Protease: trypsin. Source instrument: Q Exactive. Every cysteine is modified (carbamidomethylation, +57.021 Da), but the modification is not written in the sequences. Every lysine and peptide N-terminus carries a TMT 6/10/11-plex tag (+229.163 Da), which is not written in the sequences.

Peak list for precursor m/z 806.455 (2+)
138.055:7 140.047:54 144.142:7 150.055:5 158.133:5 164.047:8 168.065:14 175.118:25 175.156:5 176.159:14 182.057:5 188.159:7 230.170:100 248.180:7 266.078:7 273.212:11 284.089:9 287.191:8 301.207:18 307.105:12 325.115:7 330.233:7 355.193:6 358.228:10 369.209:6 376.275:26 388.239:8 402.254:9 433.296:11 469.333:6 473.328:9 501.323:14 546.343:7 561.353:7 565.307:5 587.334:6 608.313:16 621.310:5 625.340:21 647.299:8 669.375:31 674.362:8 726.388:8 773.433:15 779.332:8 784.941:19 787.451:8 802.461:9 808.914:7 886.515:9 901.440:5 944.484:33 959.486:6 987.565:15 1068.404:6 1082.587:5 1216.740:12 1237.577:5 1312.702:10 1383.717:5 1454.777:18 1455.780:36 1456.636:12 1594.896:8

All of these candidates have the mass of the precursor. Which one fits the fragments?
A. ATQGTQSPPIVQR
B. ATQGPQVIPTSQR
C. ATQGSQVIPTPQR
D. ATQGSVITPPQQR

Best fit: D

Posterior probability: 0.99
Peak identities: y1 (175.118), whole tag (230.170), a1 (273.212), b1 (301.207), b2 (402.254), b4 (587.334), y5-NH3 (608.313), y5 (625.340), b5 (674.362), y6 (726.388), b6 (773.433), b7 (886.515), b8 (987.565), y10 (1082.587)